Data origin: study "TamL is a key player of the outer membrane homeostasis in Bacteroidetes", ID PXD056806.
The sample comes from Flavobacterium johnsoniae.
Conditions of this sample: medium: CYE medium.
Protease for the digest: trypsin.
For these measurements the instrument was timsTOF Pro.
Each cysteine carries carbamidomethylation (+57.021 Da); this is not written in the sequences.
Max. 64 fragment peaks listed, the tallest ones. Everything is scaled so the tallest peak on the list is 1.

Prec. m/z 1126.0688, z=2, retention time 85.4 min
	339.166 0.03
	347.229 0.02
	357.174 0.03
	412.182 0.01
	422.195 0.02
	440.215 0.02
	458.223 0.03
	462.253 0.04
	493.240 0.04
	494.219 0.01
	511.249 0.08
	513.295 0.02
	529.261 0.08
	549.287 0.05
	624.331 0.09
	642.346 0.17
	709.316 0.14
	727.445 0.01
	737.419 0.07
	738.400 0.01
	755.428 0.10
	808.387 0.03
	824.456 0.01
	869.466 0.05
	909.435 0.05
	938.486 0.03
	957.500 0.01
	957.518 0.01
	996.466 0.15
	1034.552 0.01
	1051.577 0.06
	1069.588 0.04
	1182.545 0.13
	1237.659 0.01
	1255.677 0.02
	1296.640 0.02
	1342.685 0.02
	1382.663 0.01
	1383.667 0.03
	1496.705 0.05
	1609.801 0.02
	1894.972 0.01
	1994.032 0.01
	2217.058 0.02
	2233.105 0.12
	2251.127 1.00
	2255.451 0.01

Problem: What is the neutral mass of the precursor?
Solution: Neutral mass = 2 × (m/z − 1.00728) = 2250.123 Da.

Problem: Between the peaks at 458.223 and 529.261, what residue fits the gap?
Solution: The spacing of 71.038 matches alanine (A), whose residue mass is 71.037.

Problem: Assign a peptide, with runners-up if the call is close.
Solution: EQVTALLNSIWSTVCSDISK [high, 99%]

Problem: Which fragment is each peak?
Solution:
347.229  y3
462.253  y4
549.287  y5
709.316  y6
808.387  y7
909.435  y8
996.466  y9
1182.545  y10
1382.663  y12
1496.705  y13
1609.801  y14
1894.972  y17
1994.032  y18
357.174  b3
458.223  b4
529.261  b5
642.346  b6
755.428  b7
869.466  b8
1069.588  b10
1255.677  b11
1342.685  b12
339.166  b3-H2O
440.215  b4-H2O
511.249  b5-H2O
624.331  b6-H2O
737.419  b7-H2O
738.400  b7-NH3
938.486  b9-H2O
1051.577  b10-H2O
1237.659  b11-H2O
2251.127  precursor

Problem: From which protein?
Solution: Protease-4 (SAMN05444388_101194, A0A1M5G010), residues 205 to 224; number of other genes with the same peptide: 1.

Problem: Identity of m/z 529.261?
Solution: m/z 529.261 = b5; the first 5 residues (EQVTA), charge 1+.

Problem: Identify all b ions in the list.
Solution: b3, b4, b5, b6, b7, b8, b10, b11 and b12.

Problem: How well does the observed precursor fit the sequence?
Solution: From the calculated m/z, 1126.0674, an error of +1.3 ppm follows.